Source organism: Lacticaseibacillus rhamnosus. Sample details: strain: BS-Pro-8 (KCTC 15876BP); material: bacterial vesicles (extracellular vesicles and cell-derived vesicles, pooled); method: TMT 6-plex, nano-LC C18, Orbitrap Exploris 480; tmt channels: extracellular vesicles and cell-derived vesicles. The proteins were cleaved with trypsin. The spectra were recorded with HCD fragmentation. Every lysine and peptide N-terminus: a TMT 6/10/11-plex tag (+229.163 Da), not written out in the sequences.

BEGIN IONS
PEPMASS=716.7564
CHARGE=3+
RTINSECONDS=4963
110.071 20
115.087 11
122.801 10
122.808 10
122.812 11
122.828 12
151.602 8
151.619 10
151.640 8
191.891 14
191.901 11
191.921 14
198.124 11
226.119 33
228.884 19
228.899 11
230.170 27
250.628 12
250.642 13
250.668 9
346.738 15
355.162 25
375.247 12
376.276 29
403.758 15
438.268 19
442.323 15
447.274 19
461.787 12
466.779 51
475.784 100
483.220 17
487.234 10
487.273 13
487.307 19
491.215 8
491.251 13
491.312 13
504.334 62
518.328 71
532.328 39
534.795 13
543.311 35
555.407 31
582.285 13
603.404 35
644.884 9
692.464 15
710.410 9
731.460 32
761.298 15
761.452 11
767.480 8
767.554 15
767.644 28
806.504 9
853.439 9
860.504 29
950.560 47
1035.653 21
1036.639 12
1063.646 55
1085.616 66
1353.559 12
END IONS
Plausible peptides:
1) LVLHGGSGIPQEQVQK (secure, 99%)
Formula: C90[13C]8H164N24[15N]2O27
Share of listed intensity explained: 68%
Bonds covered: 13 of 15
Precursor neutral mass: 2147.247 Da
Order not fixed by the main ion series: L1-V2, P10-Q11
Identified fragments:
ion	m/z
imm H	110.07
int. PQ-CO	198.12
int. PQ	226.12
intact tag	230.17
b4²⁺	346.74
int. PQE	355.16
b5²⁺	375.25
y1	376.28
b6²⁺	403.76
b7-H2O²⁺	438.27
b2	442.32
b7²⁺	447.27
b8-H2O²⁺	466.78
b8²⁺	475.78
int. PQEQ	483.22
y2-NH3	487.31
y2	504.33
b9²⁺	532.33
y7-NH3²⁺	534.80
y7²⁺	543.31
b3	555.41
int. PQEQV	582.29
y3	603.40
b11²⁺	644.88
b4	692.46
y4	731.46
b6	806.50
y5	860.50
b8	950.56
a9	1035.65
b9	1063.65
y7	1085.62